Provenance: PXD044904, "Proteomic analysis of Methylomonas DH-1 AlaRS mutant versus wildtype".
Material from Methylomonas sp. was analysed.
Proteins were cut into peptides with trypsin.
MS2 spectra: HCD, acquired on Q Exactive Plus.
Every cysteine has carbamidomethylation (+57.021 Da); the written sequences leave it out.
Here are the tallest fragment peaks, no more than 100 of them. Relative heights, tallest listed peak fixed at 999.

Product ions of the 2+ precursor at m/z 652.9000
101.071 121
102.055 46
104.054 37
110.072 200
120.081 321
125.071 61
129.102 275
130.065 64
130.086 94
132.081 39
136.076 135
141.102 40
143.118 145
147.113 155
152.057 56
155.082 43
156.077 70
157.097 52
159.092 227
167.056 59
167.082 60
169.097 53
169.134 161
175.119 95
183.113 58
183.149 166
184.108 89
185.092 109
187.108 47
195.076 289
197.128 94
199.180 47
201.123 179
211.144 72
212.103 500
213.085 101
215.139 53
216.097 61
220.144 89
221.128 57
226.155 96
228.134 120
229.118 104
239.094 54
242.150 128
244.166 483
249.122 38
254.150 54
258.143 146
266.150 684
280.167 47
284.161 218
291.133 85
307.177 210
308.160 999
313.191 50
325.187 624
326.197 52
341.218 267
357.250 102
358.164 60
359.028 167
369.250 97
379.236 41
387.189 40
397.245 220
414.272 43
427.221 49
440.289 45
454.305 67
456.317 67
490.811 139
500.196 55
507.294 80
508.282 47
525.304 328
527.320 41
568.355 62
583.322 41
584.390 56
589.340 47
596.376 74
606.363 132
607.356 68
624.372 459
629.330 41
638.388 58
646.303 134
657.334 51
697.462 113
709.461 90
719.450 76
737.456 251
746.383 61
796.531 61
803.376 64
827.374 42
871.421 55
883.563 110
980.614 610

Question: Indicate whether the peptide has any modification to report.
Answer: The answer is no.

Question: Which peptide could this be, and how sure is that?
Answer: NPLPSVIQVLPK (0.99)

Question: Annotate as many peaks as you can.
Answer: y1+ = 147.113 | y2+ = 244.166 | y3+ = 357.250 | y4+ = 456.317 | y6+ = 697.462 | y7+ = 796.531 | y8+ = 883.563 | y9+ = 980.614 | y9++ = 490.811 | b2+ = 212.103 | b3+ = 325.187 | y1-H2O+ = 129.102 | y1-NH3+ = 130.086 | y2-H2O+ = 226.155 | b2-NH3+ = 195.076 | b3-H2O+ = 307.177 | b3-NH3+ = 308.160 | a2+ = 184.108 | int. PSV-H2O = 266.150 | int. PSV = 284.161 | int. VIQ = 341.218 | int. LPSV = 397.245 | int. VIQV = 440.289 | int. IQVL = 454.305 | int. PSVIQ = 525.304 | int. PSVIQV = 624.372 | Q immonium = 101.071

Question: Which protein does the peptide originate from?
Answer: Cell division protein FtsX (A1356_12600, A0A177P9A8, Methylomonas koyamae), residues 136 to 147.

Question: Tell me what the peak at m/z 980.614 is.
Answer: The peak at m/z 980.614 is assigned to y9+, which represents the last 9 residues (PSVIQVLPK), charge 1+.

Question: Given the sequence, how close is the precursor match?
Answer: -0.7 ppm, based on a calculated m/z of 652.9005.

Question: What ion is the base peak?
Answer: The signal at m/z 308.160 is annotated b3-NH3+: the first 3 residues (NPL), charge 1+ after loss of ammonia.